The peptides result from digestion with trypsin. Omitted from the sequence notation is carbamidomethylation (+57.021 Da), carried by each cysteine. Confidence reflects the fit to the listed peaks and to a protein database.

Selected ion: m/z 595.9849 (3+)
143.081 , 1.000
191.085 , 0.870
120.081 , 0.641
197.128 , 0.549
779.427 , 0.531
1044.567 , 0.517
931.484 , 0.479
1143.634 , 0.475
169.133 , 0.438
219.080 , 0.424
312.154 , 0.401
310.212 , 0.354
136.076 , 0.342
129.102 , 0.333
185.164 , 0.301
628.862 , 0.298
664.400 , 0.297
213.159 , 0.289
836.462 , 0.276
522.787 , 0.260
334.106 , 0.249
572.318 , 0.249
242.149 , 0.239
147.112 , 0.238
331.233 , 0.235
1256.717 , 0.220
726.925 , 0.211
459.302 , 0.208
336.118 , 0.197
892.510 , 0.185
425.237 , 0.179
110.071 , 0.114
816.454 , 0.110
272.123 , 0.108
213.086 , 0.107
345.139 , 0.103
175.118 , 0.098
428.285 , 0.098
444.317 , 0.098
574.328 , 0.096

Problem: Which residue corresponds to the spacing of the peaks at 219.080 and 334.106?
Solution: That is a gap of 115.026, so it matches aspartate (D) (residue mass 115.027).

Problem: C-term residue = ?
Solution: R, that is, arginine.

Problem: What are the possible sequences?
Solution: SMDPVIVLDEIDKVGR, very strong

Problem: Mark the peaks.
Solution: 175.118 [y1]; 191.085 [a2]; 219.080 [b2]; 310.212 [internal PVI]; 312.154 [internal DPV]; 334.106 [b3]; 425.237 [internal DPVI]; 459.302 [y4]; 522.787 [y9²⁺]; 572.318 [y10²⁺]; 574.328 [y5]; 628.862 [y11²⁺]; 726.925 [y13²⁺]; 816.454 [y7]; 931.484 [y8]; 1044.567 [y9]; 1143.634 [y10]; 1256.717 [y11]

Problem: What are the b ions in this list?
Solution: b2 and b3.

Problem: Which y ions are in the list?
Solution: y1, y4, y5, y7, y8, y9, y10, y11 and y13.

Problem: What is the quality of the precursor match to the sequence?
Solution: The calculated value is m/z 595.9854, and the resulting error is -0.8 ppm.

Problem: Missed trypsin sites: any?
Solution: 1 missed, following K13.